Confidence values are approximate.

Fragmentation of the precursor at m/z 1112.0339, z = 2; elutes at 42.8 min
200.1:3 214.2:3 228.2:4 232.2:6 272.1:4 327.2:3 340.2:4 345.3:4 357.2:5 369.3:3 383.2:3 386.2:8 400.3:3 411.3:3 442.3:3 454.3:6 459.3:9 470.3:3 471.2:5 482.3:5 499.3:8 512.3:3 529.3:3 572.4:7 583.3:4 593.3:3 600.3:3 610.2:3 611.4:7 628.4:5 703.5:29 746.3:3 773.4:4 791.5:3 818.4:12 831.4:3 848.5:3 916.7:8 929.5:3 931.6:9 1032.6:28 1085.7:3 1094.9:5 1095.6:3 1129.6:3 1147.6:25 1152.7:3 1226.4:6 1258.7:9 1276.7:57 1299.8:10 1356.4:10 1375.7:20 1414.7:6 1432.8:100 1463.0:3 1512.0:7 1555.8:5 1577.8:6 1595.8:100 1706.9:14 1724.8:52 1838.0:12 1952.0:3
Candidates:
1) GDVNLEYGVEDTLDMLNIGR, 99%
Mods: none
Formula: C94H151N25O35S
Explained intensity: 84%
Bonds covered: 16 of 19
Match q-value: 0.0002
Observed mass: 2222.053 Da
Order taken from the database: G1-V3, G19-R20
Peak assignments:
y2: 232.2
y3: 345.3
y4: 459.3
y5: 572.4
y6: 703.5
y7: 818.4
y8: 931.6
y9: 1032.6
y10: 1147.6
y11: 1276.7
y12: 1375.7
y13: 1432.8
y14: 1595.8
y15: 1724.8
y16: 1838.0
y17: 1952.0
b3: 272.1
b4: 386.2
b5: 499.3
b6: 628.4
b7: 791.5
b8: 848.5
y2-H2O: 214.2
y3-H2O: 327.2
y4-NH3: 442.3
y10-H2O: 1129.6
y11-H2O: 1258.7
y13-H2O: 1414.7
y14-H2O: 1577.8
y15-H2O: 1706.9
b4-NH3: 369.3
b5-NH3: 482.3
b6-H2O: 610.2
b6-NH3: 611.4
b7-H2O: 773.4
b8-NH3: 831.4
b9-H2O: 929.5
a5: 471.2
a6: 600.3

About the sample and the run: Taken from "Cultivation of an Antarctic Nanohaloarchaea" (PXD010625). The digesting enzyme was trypsin. Spectra from Orbitrap Fusion Lumos. Fragment tolerance: 0.5 m/z.